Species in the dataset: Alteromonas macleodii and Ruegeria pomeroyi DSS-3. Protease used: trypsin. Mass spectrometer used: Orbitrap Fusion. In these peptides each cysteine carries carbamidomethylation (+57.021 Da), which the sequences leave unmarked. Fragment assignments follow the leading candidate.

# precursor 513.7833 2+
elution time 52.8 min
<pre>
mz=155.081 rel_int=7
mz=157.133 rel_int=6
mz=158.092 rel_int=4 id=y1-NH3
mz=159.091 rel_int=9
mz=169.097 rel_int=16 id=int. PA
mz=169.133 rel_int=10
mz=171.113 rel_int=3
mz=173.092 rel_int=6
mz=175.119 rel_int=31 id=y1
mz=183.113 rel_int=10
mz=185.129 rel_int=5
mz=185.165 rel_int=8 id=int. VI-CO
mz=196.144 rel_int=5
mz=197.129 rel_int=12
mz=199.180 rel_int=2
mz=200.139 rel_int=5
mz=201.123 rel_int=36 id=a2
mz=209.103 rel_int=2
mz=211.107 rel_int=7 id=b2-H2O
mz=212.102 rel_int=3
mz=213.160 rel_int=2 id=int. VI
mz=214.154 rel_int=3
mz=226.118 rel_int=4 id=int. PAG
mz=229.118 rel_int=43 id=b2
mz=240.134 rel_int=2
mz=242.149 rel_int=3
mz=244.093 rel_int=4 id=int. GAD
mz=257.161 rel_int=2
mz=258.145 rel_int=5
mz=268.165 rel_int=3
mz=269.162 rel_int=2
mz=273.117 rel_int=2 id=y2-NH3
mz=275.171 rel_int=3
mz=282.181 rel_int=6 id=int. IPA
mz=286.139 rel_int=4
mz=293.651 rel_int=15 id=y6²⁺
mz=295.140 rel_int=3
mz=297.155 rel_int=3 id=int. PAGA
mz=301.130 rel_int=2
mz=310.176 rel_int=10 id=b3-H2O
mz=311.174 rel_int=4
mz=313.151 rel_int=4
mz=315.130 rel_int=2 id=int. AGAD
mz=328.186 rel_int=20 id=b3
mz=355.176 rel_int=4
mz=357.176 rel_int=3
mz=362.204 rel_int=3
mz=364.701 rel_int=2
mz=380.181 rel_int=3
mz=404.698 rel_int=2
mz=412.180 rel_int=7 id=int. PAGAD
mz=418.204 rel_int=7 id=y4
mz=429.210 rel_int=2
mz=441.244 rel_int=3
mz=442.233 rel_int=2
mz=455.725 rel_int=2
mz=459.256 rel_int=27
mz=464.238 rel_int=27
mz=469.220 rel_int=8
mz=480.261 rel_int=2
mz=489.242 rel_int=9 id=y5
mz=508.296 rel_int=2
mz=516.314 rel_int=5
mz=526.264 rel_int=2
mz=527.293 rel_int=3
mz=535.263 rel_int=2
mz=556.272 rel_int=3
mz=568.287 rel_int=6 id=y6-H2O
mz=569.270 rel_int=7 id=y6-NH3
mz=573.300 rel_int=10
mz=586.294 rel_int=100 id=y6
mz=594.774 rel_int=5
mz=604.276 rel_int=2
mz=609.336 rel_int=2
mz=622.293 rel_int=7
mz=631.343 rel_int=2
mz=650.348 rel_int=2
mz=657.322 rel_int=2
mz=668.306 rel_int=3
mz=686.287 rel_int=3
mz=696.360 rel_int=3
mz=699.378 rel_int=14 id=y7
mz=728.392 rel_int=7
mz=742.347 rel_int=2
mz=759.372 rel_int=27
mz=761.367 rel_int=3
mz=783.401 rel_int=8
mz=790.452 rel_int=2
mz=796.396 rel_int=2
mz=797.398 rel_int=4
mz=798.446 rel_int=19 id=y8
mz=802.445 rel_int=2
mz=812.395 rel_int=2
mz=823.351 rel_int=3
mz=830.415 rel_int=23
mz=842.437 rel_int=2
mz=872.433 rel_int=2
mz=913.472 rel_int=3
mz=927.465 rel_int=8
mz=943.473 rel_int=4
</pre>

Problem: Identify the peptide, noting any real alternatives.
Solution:
1. EVVIPAGADR: high, 99%

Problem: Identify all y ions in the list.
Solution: y1, y4, y5, y6, y7 and y8.

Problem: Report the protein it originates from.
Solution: NADH-quinone oxidoreductase subunit H (nuoH, Q5LPS7, Ruegeria pomeroyi), residues 72 to 81.

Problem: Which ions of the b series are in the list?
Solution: b2 and b3.